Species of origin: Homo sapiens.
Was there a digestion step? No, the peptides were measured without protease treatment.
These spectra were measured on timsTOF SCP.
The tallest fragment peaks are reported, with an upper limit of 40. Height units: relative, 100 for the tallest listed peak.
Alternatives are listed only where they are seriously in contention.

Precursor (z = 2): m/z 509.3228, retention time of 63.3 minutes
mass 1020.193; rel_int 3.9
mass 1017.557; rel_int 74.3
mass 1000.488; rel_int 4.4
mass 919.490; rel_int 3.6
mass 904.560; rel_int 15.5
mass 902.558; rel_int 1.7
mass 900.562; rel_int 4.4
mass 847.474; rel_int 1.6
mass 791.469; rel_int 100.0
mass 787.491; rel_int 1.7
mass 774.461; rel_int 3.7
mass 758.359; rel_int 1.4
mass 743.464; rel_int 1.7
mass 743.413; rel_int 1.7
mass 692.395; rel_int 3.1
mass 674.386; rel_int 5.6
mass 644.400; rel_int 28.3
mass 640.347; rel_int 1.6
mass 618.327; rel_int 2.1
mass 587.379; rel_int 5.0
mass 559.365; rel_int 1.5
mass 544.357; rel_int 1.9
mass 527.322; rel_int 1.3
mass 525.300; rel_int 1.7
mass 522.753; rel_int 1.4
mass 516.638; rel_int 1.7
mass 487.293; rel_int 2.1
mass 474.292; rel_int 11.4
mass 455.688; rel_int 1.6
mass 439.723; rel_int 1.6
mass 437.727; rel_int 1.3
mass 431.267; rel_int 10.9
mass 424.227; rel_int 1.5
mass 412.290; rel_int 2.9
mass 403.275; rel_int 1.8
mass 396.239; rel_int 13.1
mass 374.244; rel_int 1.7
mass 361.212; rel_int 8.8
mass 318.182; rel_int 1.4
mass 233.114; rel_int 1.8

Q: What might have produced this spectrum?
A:
#1 ILFGLIKDV [0.99]

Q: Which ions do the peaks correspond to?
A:
- y7+, 791.47
- y6+, 644.40
- y8+, 904.56
- y7++, 396.24
- y4+, 474.29
- b4+, 431.27
- y3+, 361.21
- y5+, 587.38
- b8+, 900.56
- internal GLIK, 412.29
- b5+, 544.36
- a4+, 403.28
- y2+, 233.11
- b3+, 374.24
- internal LFG, 318.18

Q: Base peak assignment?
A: The peak at m/z 791.469 belongs to y7+, i.e. the last 7 residues (FGLIKDV), charge 1+.

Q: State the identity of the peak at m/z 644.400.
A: Peak at m/z 644.400, assigned y6+: the last 6 residues (GLIKDV), charge 1+.

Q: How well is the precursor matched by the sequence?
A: Since the calculated m/z is 509.3208, the error works out to +4.0 ppm.